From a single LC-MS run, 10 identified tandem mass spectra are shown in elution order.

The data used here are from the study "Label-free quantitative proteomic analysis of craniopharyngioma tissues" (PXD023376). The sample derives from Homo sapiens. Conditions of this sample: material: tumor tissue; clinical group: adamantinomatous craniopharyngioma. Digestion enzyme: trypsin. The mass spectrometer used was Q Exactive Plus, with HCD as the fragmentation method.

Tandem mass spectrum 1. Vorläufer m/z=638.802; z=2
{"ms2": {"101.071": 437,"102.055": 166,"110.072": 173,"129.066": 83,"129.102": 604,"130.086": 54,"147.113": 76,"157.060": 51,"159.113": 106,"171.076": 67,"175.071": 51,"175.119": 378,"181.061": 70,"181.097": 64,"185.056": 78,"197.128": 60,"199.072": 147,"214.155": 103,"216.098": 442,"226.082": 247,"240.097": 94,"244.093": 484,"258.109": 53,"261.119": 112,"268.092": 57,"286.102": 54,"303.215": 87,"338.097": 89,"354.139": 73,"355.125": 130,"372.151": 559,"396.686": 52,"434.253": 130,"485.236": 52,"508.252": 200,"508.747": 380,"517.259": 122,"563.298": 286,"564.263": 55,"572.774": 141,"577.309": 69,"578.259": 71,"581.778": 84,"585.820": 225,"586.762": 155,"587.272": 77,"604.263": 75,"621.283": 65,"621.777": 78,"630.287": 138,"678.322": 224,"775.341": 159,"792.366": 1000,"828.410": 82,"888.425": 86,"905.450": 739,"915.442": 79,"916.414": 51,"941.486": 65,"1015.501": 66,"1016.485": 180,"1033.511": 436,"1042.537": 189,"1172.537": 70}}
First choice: NEQINDEMKR 0.99
Explained peaks:
101.071 imm Q
102.055 imm E
175.119 y1
216.098 a2
226.082 b2-H2O
240.097 EQ-H2O internal
244.093 b2
258.109 EQ internal
303.215 y2
354.139 b3-H2O
355.125 b3-NH3
372.151 b3
396.686 y6^2
434.253 y3
485.236 b4
508.252 y8-H2O^2
508.747 y8-NH3^2
517.259 y8^2
563.298 y4
572.774 y9-H2O^2
581.778 y9^2
630.287 precursor-NH3^2
678.322 y5
775.341 y6-NH3
792.366 y6
888.425 y7-NH3
905.450 y7
1015.501 y8-H2O
1016.485 y8-NH3
1033.511 y8

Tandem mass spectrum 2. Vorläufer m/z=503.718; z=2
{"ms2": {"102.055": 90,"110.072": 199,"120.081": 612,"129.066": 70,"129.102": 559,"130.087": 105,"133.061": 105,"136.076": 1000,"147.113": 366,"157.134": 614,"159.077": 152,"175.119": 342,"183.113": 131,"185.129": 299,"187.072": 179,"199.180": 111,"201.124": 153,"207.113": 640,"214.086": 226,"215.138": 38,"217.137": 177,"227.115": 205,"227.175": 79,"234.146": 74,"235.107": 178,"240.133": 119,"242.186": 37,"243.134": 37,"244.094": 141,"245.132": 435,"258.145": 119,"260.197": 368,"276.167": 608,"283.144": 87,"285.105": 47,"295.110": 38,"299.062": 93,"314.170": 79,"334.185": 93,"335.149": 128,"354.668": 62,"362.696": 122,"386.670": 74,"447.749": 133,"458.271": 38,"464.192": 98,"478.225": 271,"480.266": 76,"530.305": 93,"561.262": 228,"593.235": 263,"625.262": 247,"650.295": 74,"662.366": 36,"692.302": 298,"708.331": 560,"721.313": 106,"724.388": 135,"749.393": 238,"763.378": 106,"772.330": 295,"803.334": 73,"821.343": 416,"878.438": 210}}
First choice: AYFM[+15.9949]SDTR 0.99
Explained peaks:
120.081 imm F
136.076 imm Y
175.119 y1
207.113 a2
235.107 b2
276.167 y2
354.668 y6-CH4SO^2
386.670 y6^2
478.225 y4
561.262 y5-CH4SO
625.262 y5
708.331 y6-CH4SO
772.330 y6

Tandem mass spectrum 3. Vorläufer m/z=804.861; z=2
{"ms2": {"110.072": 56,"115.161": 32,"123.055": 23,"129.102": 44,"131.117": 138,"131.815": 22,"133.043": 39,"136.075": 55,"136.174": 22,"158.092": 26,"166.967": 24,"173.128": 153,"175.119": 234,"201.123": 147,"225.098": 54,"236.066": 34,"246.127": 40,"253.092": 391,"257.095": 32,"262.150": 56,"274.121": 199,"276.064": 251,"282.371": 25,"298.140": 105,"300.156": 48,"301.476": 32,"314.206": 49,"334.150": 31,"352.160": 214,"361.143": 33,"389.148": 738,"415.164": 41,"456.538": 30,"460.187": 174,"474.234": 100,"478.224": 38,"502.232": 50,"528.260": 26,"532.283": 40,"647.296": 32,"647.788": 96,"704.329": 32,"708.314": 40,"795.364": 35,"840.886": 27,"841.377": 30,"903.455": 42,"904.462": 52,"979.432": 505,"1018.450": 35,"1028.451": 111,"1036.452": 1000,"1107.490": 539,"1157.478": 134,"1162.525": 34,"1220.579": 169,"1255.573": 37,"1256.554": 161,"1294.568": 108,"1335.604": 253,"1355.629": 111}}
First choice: LC[+57.0215]DLAGPSSTESESR 0.99
Explained peaks:
133.043 imm C(cam)
158.092 y1-NH3
175.119 y1
246.127 a2
262.150 y2
274.121 b2
276.064 C[+57.0215]D internal
300.156 DLA internal
389.148 b3
460.187 C[+57.0215]DLA internal
478.224 y4
502.232 b4
708.314 y6
979.432 y9
1018.450 y10-H2O
1036.452 y10
1107.490 y11
1220.579 y12
1335.604 y13

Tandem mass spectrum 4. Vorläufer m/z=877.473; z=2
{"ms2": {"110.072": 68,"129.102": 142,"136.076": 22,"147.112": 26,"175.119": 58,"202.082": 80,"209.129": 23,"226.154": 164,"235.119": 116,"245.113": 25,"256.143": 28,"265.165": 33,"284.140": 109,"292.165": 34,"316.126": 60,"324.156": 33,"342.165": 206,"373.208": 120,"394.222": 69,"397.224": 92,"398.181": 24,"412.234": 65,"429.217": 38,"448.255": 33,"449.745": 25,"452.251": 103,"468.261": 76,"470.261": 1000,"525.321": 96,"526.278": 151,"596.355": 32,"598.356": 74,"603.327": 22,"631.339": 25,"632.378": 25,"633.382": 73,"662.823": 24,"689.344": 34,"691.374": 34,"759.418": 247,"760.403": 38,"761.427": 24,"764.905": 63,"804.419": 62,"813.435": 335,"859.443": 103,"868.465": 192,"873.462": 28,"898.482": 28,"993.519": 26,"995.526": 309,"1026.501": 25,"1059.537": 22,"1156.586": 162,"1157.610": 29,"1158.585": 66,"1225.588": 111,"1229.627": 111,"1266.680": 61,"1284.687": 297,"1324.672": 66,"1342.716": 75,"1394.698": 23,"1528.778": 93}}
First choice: KPWLAYPHYKPPEK 0.99
Explained peaks:
110.072 imm H
129.102 y1-H2O
136.076 imm Y
147.112 y1
209.129 b2-NH3
226.154 b2
235.119 PH internal
256.143 PW-CO internal
284.140 PW internal
292.165 YK internal
324.156 PPE internal
373.208 y3
394.222 b3-H2O
397.224 PWL internal
398.181 YPH internal
412.234 b3
449.745 y7^2
452.251 y4-H2O
468.261 PWLA internal
470.261 y4
525.321 b4
526.278 PHYK internal
596.355 b5
598.356 y5
691.374 b11^2
759.418 b6
761.427 y6
764.905 y12^2
804.419 b13^2
813.435 y13^2
868.465 precursor-H2O^2
898.482 y7
993.519 b8
995.526 y8
1156.586 b9
1158.585 y9
1229.627 y10
1266.680 b10-H2O
1284.687 b10
1342.716 y11
1528.778 y12

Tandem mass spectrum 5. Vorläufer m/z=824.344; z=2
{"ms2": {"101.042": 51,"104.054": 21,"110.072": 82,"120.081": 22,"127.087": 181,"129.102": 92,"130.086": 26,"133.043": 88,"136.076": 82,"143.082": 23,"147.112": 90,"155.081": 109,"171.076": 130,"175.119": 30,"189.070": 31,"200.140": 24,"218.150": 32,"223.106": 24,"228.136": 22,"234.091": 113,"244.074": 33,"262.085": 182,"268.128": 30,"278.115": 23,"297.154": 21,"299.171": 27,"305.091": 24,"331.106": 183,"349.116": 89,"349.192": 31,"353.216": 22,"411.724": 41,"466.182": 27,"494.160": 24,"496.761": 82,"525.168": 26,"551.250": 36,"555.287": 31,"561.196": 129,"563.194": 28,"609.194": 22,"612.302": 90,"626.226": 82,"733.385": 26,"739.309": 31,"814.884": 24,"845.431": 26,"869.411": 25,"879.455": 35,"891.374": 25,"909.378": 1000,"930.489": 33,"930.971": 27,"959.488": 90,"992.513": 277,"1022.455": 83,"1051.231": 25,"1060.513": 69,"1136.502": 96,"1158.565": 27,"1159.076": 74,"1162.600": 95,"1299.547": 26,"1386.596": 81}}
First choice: C[+57.0215]TSYNIPC[+57.0215]TSDMAK 0.99
Explained peaks:
104.054 imm M
129.102 y1-H2O
130.086 y1-NH3
133.043 a1
136.076 imm Y
147.112 y1
200.140 y2-H2O
218.150 y2
234.091 a2
244.074 b2-H2O
262.085 b2
278.115 YN internal
331.106 b3-H2O
349.116 b3
349.192 y3
551.250 y5
561.196 PC[+57.0215]TSD internal
609.194 b5-NH3
626.226 b5
739.309 b6
891.374 y8-H2O
909.378 y8
1022.455 y9
1136.502 y10
1299.547 y11
1386.596 y12

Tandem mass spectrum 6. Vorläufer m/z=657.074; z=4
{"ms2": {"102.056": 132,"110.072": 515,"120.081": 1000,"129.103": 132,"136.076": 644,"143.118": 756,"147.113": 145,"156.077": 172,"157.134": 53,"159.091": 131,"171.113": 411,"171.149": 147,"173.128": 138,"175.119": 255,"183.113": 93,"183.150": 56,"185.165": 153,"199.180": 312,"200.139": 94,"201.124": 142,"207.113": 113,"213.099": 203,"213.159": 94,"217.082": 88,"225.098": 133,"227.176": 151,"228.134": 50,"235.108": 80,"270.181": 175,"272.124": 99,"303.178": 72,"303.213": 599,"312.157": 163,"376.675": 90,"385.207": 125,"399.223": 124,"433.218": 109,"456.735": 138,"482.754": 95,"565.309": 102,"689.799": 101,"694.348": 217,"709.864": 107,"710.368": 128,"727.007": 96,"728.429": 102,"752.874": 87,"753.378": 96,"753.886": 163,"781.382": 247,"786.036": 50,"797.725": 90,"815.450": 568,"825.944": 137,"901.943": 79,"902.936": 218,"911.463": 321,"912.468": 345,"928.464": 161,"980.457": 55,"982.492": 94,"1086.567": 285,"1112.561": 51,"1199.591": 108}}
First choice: AVVLSHYIHNLSSEM[+15.9949]FSEFDKR 0.90
Explained peaks:
102.056 imm E
110.072 imm H
120.081 imm F
136.076 imm Y
143.118 a2
171.113 b2
173.128 LS-CO internal
175.119 y1
183.113 LS-H2O internal
185.165 VL-CO internal
200.139 NL-CO internal
201.124 LS internal
207.113 FS-CO internal
213.159 VL internal
217.082 SE internal
225.098 SH internal
228.134 NL internal
235.108 FS internal
270.181 b3
303.213 y2
565.309 y4
689.799 y11^2
694.348 y5
781.382 y6
786.036 y19^3

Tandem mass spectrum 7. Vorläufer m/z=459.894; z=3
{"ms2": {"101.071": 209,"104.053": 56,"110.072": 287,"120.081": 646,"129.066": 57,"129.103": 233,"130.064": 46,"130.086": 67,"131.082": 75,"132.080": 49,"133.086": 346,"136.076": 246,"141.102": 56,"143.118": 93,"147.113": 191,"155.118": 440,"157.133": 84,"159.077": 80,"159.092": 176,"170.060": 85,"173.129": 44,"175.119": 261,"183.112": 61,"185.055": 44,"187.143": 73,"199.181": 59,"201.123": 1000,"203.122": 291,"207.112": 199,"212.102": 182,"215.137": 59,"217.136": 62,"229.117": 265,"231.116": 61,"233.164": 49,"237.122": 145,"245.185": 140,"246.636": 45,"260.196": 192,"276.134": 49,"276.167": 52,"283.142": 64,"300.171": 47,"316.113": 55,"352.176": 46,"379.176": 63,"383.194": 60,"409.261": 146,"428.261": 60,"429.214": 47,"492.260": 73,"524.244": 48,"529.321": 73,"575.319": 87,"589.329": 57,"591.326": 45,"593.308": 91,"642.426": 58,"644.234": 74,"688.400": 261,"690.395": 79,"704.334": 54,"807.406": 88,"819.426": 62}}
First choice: DLEEGIQTLM[+15.9949]GR 0.90
Explained peaks:
101.071 imm Q
104.053 imm M
175.119 y1
201.123 a2
229.117 b2
246.636 y4^2
316.113 EEG internal
379.176 y3
428.261 y4-CH4SO
492.260 y4
593.308 y5
704.334 y6-NH3

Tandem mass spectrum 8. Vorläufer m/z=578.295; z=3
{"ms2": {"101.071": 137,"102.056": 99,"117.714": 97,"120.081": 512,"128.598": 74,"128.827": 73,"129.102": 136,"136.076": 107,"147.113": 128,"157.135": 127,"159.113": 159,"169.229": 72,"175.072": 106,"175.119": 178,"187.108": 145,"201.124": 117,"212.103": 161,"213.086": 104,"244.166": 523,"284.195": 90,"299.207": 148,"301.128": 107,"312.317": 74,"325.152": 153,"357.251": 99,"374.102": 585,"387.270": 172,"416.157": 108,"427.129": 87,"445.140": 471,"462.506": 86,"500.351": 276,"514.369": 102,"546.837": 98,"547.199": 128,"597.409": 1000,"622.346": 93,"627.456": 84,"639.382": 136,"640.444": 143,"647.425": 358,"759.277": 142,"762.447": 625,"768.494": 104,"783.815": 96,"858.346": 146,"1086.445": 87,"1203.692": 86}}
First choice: YHDMPDVIDFLVLR 0.99
Explained peaks:
120.081 imm F
136.076 imm Y
175.119 y1
301.128 b2
387.270 y3
416.157 b3
500.351 y4
547.199 b4
647.425 y5
759.277 b6
762.447 y6
858.346 b7
1086.445 b9

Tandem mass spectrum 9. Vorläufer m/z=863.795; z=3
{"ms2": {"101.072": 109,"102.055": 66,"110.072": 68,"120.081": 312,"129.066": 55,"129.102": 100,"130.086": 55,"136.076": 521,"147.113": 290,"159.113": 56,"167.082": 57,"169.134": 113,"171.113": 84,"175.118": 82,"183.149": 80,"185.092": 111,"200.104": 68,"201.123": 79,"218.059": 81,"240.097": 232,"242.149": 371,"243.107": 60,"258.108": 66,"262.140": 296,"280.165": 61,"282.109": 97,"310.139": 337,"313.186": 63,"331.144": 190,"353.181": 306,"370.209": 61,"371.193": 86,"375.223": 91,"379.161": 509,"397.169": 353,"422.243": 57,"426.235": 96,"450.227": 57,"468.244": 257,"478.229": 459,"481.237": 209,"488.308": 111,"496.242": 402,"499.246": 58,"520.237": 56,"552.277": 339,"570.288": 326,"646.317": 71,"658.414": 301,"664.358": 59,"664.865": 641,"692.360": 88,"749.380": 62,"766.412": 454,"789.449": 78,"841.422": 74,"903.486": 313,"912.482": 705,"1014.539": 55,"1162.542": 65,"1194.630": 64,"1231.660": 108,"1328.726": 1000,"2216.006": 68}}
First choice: EQLQAPVPPDSVPSLQNMGLLLDK 0.99
Explained peaks:
101.072 imm Q
102.055 a1
129.102 y1-H2O
130.086 y1-NH3
147.113 y1
167.082 PS-H2O internal
171.113 GL internal
185.092 PS internal
200.104 QA internal
201.123 SL internal
240.097 b2-H2O
242.149 QL internal
243.107 QN internal
258.108 b2
262.140 y2
310.139 PPD internal
313.186 LQA internal
353.181 b3-H2O
370.209 QLQ internal
371.193 b3
375.223 y3
397.169 PPDS internal
426.235 PSLQ internal
481.237 b4-H2O
488.308 y4
496.242 PPDSV internal
499.246 b4
552.277 b5-H2O
570.288 b5
658.414 y6
664.865 y12^2
749.380 b7-NH3
766.412 b7
789.449 y7
912.482 y17^2
1014.539 y9-NH3
1231.660 y11
1328.726 y12

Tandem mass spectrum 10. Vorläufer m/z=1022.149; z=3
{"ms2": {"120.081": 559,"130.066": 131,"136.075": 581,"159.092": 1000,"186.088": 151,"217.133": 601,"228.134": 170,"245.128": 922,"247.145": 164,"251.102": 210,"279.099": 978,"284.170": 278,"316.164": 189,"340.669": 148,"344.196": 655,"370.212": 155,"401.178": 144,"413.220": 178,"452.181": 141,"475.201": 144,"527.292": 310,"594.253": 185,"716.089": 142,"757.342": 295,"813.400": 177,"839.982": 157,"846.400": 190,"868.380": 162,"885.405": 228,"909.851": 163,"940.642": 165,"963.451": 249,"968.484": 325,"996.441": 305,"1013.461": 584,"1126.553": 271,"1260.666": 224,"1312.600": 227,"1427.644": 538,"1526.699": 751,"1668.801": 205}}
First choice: YDAPFVFAEVNADVVDWIQQDDGSVHK 0.90
Explained peaks:
120.081 imm F
136.075 imm Y
159.092 imm W
186.088 NA internal
217.133 PF-CO internal
245.128 PF internal
247.145 FV internal
251.102 a2
279.099 b2
284.170 y2
316.164 APF internal
344.196 PFV internal
401.178 VDW internal
527.292 y5
594.253 b5
757.342 y7
813.400 y14^2
868.380 y8-NH3
885.405 y8
963.451 y17^2
996.441 y9-NH3
1013.461 y9
1126.553 y10
1427.644 y12
1526.699 y13